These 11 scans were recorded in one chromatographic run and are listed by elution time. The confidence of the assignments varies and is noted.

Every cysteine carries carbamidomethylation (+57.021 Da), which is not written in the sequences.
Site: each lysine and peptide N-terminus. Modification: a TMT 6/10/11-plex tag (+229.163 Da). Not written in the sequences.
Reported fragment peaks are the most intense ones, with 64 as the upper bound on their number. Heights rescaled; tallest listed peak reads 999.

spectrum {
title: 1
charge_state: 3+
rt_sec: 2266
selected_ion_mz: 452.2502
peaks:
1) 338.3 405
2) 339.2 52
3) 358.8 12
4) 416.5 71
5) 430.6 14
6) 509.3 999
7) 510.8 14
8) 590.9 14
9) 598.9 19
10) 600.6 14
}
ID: KEDADYR, moderate
Peak annotations: 338.3 is y2, 416.5 is b3^2+, 509.3 is b5^2+

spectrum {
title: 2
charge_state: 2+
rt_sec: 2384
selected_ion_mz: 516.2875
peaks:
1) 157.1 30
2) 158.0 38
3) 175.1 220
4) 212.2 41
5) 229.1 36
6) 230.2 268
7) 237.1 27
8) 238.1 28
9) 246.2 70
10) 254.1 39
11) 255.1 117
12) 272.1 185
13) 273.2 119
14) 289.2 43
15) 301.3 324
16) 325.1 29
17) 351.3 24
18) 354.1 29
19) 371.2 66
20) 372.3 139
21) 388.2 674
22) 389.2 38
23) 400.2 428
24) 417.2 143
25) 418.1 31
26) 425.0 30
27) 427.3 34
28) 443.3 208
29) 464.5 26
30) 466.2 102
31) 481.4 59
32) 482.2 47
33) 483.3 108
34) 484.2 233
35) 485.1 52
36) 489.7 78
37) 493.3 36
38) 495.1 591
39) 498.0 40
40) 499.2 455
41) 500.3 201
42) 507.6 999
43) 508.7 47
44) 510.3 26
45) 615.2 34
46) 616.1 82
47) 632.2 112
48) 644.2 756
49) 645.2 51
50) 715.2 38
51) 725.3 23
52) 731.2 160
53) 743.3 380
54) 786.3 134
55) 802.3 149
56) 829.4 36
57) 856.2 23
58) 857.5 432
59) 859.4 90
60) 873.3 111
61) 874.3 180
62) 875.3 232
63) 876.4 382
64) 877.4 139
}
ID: AVDEVNR, moderate
Peak annotations: 157.1 is y1-H2O, 158.0 is y1-NH3, 175.1 is y1, 272.1 is y2-NH3, 289.2 is y2, 301.3 is b1, 371.2 is y3-NH3, 372.3 is a2, 388.2 is y3, 389.2 is y3 M+1, 400.2 is b2, 507.6 is p-H2O^2+, 615.2 is y5-NH3, 632.2 is y5, 644.2 is b4, 645.2 is b4 M+1, 725.3 is b5-H2O, 731.2 is y6, 743.3 is b5, 829.4 is a6, 857.5 is b6

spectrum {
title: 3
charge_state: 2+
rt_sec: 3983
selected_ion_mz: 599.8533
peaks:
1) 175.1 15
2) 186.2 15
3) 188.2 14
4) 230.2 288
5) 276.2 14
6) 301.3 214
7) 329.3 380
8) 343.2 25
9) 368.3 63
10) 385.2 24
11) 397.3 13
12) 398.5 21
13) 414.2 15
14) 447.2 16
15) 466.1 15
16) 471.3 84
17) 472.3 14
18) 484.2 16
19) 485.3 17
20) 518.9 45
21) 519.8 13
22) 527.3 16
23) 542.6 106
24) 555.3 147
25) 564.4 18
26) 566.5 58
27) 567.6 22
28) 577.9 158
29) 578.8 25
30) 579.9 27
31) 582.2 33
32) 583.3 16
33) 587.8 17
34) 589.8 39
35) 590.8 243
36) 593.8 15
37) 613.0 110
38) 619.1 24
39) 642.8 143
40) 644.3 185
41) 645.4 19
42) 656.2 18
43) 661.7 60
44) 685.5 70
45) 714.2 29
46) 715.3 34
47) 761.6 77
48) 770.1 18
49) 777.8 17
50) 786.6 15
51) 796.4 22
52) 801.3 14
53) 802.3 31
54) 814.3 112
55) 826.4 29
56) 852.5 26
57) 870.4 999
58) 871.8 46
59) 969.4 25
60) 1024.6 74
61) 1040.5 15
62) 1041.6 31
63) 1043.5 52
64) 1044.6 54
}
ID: VPETGTPLR, weak
Peak annotations: 301.3 is a1, 329.3 is b1, 368.3 is y3-NH3, 385.2 is y3, 555.3 is b3, 590.8 is p-H2O^2+, 644.3 is y6, 645.4 is y6 M+1, 796.4 is b6-H2O, 814.3 is b6, 852.5 is y8-H2O, 870.4 is y8, 1024.6 is b8

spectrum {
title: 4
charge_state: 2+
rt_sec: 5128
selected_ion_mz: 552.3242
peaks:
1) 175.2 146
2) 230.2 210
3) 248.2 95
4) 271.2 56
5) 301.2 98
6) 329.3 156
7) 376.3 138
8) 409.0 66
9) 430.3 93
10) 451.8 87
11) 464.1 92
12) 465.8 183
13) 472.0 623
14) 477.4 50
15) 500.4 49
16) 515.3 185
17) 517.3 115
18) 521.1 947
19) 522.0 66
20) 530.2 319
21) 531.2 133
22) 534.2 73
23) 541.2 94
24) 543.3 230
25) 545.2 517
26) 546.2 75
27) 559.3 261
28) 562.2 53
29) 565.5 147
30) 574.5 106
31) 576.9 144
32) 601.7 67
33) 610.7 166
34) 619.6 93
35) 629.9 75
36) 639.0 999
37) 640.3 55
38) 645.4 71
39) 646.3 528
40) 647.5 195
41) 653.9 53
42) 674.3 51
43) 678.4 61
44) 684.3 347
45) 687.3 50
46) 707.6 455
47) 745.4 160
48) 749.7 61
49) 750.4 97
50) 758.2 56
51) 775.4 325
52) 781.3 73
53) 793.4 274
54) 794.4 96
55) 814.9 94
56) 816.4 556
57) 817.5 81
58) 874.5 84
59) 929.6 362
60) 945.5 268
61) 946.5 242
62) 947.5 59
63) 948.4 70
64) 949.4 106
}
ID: VTEWAIR, strong
Elemental formula: C48[13C]4H83N12[15N]O13; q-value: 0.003; Order taken from the database: none
Peak annotations: 175.2 is y1, 271.2 is y2-NH3, 301.2 is a1, 329.3 is b1, 430.3 is b2, 541.2 is b3-H2O, 543.3 is p-H2O^2+, 545.2 is y4, 546.2 is y4 M+1, 559.3 is b3, 674.3 is y5, 745.4 is b4, 775.4 is y6, 816.4 is b5, 817.5 is b5 M+1, 929.6 is b6

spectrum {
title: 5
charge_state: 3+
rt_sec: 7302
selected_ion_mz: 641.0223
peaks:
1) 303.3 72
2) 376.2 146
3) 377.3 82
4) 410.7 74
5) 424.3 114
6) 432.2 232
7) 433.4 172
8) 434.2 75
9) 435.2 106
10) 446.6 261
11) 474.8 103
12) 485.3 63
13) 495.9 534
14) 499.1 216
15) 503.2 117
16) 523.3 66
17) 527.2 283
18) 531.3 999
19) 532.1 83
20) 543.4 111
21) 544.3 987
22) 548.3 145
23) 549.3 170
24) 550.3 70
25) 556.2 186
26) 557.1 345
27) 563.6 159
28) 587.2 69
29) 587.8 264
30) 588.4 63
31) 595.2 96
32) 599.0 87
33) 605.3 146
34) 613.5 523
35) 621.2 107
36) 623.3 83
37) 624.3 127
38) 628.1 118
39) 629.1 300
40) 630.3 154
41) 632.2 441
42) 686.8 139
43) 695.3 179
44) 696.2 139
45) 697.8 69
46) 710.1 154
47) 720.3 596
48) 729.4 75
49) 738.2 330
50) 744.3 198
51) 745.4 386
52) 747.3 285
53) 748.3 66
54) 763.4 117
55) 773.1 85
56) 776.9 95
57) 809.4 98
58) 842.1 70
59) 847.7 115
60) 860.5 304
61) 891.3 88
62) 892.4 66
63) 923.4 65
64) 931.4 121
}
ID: SPIPPVAVALDEAEQR, very strong
Elemental formula: C82[13C]4H142N21[15N]O27; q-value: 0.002; Order taken from the database: S1-I3, P5-V8, Q15-R16
Peak annotations: 303.3 is y2, 432.2 is y3, 485.3 is y4-H2O, 495.9 is b8^2+, 503.2 is y4, 527.2 is b3, 531.3 is b9^2+, 587.8 is b10^2+, 624.3 is b4, 632.2 is y5, 697.8 is y13^2+, 710.1 is b12^2+, 729.4 is y6-H2O, 745.4 is b13^2+, 747.3 is y6, 748.3 is y6 M+1, 860.5 is y7, 931.4 is y8

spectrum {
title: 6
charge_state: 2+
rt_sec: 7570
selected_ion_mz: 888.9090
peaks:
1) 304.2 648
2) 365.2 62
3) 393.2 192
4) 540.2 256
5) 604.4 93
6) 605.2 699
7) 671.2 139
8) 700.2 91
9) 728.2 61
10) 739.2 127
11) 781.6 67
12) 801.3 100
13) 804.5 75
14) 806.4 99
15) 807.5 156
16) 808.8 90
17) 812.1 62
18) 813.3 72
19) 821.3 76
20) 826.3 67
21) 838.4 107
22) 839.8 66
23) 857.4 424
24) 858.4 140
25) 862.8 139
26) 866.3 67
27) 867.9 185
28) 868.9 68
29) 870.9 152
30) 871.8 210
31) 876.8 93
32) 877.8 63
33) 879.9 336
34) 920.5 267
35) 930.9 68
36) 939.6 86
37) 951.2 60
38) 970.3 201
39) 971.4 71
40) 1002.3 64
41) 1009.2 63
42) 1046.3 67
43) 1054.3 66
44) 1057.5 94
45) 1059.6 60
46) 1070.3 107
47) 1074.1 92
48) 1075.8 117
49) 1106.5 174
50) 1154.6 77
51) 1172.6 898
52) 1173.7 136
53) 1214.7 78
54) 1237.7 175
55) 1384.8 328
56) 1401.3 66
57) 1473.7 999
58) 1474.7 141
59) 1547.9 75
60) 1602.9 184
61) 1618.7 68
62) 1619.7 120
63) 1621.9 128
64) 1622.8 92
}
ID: unassigned

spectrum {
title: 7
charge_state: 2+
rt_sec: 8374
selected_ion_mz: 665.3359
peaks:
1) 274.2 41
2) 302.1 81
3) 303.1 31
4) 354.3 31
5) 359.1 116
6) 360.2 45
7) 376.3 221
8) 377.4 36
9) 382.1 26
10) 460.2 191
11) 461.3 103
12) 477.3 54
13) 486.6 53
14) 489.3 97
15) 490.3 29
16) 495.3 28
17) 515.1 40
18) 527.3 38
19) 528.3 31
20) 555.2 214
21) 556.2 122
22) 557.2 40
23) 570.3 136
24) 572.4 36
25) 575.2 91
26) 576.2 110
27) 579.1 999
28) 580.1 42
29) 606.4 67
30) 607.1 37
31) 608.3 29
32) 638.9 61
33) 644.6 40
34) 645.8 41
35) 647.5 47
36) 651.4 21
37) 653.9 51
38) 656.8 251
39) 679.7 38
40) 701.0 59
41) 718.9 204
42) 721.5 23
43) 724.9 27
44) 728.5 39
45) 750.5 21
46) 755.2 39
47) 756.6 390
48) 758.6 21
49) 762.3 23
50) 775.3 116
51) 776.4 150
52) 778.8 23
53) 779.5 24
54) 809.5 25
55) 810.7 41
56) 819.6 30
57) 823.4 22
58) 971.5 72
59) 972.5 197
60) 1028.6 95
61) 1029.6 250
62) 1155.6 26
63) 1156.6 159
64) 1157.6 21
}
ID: none found

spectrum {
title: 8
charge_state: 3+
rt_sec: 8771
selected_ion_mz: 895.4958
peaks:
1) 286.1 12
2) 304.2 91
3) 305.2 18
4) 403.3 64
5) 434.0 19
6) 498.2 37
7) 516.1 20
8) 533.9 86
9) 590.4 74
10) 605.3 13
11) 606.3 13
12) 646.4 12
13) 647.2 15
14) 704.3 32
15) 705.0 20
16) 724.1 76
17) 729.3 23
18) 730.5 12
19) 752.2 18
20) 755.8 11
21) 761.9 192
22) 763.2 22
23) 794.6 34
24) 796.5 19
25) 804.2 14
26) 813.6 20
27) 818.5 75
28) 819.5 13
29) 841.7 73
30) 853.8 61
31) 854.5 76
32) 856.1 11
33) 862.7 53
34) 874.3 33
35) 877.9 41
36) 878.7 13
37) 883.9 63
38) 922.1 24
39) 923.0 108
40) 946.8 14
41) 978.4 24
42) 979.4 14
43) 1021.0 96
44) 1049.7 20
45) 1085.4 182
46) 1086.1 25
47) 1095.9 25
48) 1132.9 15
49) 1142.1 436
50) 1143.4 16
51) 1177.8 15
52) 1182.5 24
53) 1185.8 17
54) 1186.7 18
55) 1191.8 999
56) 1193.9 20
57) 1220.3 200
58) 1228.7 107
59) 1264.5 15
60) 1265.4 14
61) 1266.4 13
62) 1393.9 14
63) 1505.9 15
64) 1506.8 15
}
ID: unidentified

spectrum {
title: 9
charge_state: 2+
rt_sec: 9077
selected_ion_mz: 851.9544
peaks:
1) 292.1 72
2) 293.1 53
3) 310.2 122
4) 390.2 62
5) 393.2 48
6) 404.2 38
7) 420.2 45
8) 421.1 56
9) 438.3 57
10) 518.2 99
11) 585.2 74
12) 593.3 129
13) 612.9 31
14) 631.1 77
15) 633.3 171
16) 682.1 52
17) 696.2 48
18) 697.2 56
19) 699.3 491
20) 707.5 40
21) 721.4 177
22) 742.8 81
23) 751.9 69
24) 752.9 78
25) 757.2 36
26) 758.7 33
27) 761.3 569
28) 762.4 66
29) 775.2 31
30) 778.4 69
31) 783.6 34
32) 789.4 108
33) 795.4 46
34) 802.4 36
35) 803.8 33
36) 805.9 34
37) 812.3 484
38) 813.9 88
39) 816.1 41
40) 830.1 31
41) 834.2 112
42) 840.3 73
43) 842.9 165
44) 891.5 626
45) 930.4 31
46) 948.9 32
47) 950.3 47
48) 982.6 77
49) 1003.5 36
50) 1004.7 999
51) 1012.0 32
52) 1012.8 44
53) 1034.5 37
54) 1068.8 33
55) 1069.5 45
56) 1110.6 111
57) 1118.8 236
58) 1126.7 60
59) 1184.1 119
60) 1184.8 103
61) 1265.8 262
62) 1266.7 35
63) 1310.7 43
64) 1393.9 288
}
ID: not identified

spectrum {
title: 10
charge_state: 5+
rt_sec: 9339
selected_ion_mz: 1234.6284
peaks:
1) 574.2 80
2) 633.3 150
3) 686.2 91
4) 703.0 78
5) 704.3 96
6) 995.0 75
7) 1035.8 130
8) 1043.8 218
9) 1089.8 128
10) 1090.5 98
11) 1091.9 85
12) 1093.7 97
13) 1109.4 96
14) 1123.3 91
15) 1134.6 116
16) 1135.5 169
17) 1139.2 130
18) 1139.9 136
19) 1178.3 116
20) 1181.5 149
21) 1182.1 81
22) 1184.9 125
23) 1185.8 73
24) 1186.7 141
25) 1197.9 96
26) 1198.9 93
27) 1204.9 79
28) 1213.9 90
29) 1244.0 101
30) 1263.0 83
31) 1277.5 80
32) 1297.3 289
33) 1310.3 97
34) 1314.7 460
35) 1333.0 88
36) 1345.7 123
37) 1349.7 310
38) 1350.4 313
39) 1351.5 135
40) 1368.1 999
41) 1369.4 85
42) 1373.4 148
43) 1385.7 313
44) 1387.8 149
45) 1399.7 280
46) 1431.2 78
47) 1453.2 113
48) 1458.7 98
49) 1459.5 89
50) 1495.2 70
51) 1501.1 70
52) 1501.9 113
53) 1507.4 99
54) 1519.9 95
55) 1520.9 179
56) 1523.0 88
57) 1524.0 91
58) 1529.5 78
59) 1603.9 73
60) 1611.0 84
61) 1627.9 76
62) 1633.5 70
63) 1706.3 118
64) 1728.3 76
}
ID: no confident match

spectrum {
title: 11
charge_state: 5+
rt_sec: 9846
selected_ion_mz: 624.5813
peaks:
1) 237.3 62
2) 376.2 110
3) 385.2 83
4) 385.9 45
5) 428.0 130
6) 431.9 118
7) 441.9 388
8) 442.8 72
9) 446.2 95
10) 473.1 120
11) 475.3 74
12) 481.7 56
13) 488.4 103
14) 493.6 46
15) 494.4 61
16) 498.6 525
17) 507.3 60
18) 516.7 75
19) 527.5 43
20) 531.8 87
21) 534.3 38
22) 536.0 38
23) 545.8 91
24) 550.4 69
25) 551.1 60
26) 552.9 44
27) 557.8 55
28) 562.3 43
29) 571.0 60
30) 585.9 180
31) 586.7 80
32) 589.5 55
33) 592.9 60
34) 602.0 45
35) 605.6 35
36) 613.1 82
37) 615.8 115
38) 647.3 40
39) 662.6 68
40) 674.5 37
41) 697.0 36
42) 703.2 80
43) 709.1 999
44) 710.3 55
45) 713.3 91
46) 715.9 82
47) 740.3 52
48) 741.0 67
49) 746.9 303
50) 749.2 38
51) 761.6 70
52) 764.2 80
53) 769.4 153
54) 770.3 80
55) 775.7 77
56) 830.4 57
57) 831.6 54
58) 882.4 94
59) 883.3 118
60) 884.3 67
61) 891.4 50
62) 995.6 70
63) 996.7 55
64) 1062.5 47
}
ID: IAIQNILPLTNTADGIAALRPIFPK, strong
Elemental formula: C139[13C]8H246N34[15N]2O37; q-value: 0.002; Order taken from the database: I1-N5, P8-T12, D14-G15, I16-A17, A18-R20, P21-F23
Peak annotations: 376.2 is y1, 441.9 is b6^2+, 473.1 is y2, 585.9 is y8^2+, 709.1 is y18^3+, 746.9 is y19^3+, 761.6 is b12^2+, 764.2 is y12^2+, 769.4 is b5, 770.3 is b5 M+1, 830.4 is y5, 882.4 is b6, 883.3 is b15^2+, 995.6 is b7, 996.7 is b7 M+1, 1062.5 is y18^2+

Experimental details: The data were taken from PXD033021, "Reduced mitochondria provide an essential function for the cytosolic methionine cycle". Sample: Paratrimastix pyriformis. Sample details: material: cells; tmt channels: differential centrifugation subcellular fractions (LOPIT). Digest: trypsin. Spectra from Orbitrap Fusion, fragmentation method CID. Fragments were measured at unit resolution, so match them within 0.5 m/z.